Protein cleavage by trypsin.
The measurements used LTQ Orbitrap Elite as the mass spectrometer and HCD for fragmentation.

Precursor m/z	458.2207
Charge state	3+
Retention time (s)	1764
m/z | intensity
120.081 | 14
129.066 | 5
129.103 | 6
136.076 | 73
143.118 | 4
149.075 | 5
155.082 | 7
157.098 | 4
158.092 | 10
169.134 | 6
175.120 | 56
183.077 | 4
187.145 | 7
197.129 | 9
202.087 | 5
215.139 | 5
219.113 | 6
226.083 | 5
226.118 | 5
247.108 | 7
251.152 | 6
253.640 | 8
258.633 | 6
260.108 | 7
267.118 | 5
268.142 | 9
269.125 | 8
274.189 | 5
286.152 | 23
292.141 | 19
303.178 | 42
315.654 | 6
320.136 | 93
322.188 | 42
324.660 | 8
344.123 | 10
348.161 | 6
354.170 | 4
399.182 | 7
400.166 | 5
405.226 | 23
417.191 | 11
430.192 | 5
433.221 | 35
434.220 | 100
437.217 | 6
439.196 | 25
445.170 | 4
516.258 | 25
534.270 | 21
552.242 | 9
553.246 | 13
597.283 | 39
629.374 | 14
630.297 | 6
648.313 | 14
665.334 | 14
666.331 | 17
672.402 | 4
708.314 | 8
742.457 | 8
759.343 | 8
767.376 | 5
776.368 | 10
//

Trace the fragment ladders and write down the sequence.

The precursor appears at m/z 458.2207 with charge 3+; its neutral mass is 1371.640 Da.

y ladder, read from the C-terminal end, beginning with water plus a proton (19.018):
y1 175.120: +156.102 = R
y2 303.178: +128.058 = Q
y3 434.220: +131.042 = M
y4 597.283: +163.063 = Y
Delta mass, final y ion to intact peptide (MH+): 775.36 = a gap that this step does not resolve

b ladder from the N-terminus, baseline proton = 1.007:
b ion 183.077: +182.070 = a gap that this step does not resolve
b ion 320.136: +137.059 = H
b ion 433.221: +113.085 = L/I
b ion 534.270: +101.049 = T
b ion 648.313: +114.043 = N
b ion 776.368: +128.055 = Q

Combined: (182.070 Da)HLTNQYMQR. These steps give only the mass of each gap. Read L as L or I.

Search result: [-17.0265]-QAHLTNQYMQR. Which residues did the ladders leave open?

182.070 = [-17.0265]-QA (calculated 182.069)
The peptide's calculated mass is 1371.635 Da.

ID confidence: very high
Peak identities:
m/z 136.076: immonium Y
m/z 155.082: a2
m/z 158.092: y1-17
m/z 175.120: y1
m/z 183.077: b2
m/z 187.145: int(LT-28)
m/z 197.129: int(LT-18)
m/z 215.139: int(LT)
m/z 251.152: int(HL)
m/z 258.633: b5-18^2+
m/z 260.108: int(MQ)
m/z 286.152: y2-17
m/z 292.141: a3
m/z 303.178: y2
m/z 315.654: b6-18^2+
m/z 320.136: b3
m/z 322.188: int(AHL)
m/z 324.660: b6^2+
m/z 405.226: a4
m/z 417.191: y3-17
m/z 433.221: b4
m/z 434.220: y3
m/z 516.258: b5-18
m/z 534.270: b5
m/z 597.283: y4
m/z 630.297: b6-18
m/z 648.313: b6
m/z 708.314: y5-17
m/z 759.343: b7-17
m/z 776.368: b7